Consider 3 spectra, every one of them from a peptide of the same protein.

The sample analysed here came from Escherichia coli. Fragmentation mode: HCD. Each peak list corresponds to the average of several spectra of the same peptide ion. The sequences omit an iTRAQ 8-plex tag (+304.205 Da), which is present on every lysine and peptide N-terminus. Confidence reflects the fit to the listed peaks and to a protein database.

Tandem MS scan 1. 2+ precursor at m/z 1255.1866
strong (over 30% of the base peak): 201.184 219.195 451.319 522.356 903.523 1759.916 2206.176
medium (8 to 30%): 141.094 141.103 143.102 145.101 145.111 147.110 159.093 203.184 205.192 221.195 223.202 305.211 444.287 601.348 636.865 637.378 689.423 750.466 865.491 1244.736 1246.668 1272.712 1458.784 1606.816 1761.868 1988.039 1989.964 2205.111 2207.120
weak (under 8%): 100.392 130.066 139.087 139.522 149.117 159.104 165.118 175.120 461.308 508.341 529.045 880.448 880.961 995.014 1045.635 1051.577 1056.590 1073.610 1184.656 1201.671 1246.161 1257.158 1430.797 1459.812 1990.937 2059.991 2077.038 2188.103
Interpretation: RVEVDGIQAWWDLDAK, high, 99%
Interpreted peaks: W immonium at 159.093, tag ion at 305.211, y(1) at 451.319, b(1) at 461.308, y(2) at 522.356, b(8)^2 at 601.348, b(9)^2 at 636.865, y(3) at 637.378, b(3) at 689.423, y(4) at 750.466, y(5) at 865.491, b(12)^2 at 880.448, b(12)^2 iso1 at 880.961, b(5) at 903.523, a(7) at 1045.635, y(6) at 1051.577, b(7)-NH3 at 1056.590, b(7) at 1073.610, b(8)-NH3 at 1184.656, b(8) at 1201.671, a(9) at 1244.736, precursor-H2O^2 at 1246.161, precursor-NH3^2 at 1246.668, b(9) at 1272.712, a(10) at 1430.797, b(10) at 1458.784, y(11) at 1606.816, b(12) at 1759.916, b(14) at 1988.039

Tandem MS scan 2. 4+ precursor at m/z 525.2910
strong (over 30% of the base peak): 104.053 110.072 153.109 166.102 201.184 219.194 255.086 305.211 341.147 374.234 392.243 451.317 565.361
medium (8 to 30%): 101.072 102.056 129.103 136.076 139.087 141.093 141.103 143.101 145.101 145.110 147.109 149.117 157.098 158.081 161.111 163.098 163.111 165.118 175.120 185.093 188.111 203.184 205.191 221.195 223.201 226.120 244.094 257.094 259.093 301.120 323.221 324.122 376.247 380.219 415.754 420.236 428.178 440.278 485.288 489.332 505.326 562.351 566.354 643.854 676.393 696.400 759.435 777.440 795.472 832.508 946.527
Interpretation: SIGNTVSPQDVMNK, high, 99%
Interpreted peaks: Q immonium at 101.072, M immonium at 104.053, tag ion at 305.211, internal PQD at 341.147, b(1) at 392.243, internal SPQD at 428.178, y(1) at 451.317, b(2) at 505.326, b(3) at 562.351, y(2) at 565.361, b(4) at 676.393, y(3) at 696.400, b(5)-H2O at 759.435, b(5) at 777.440, y(4) at 795.472

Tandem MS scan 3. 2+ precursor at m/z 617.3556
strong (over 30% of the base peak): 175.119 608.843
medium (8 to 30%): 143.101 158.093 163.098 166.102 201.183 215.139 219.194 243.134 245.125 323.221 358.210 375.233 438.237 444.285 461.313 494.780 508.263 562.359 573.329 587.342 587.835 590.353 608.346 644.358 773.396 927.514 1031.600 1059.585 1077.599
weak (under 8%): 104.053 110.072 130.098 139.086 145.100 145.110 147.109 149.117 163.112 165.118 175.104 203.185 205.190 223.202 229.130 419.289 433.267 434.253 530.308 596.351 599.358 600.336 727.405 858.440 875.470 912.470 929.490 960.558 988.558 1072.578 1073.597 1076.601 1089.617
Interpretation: REPGMLAR, high, 99%
Interpreted peaks: M immonium at 104.053, y(1)-NH3 at 158.093, y(1) at 175.119, y(2)-NH3 at 229.130, b(5)^2 at 438.237, b(1) at 461.313, b(6)^2 at 494.780, b(7)^2 at 530.308, a(2) at 562.359, b(2)-NH3 at 573.329, b(2) at 590.353, precursor-H2O^2 at 608.346, precursor-NH3^2 at 608.843, y(6) at 644.358, b(4)-NH3 at 727.405, y(7) at 773.396, b(5)-NH3 at 858.440, b(5) at 875.470, a(6) at 960.558, b(6) at 988.558, a(7) at 1031.600, b(7) at 1059.585

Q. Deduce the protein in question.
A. Isoleucine--tRNA ligase (ileS, P00956).

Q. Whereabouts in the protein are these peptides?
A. REPGMLAR (24-31), RVEVDGIQAWWDLDAK (499-514), SIGNTVSPQDVMNK (606-619).

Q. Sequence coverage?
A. 4% of the sequence (38 out of 938 residues).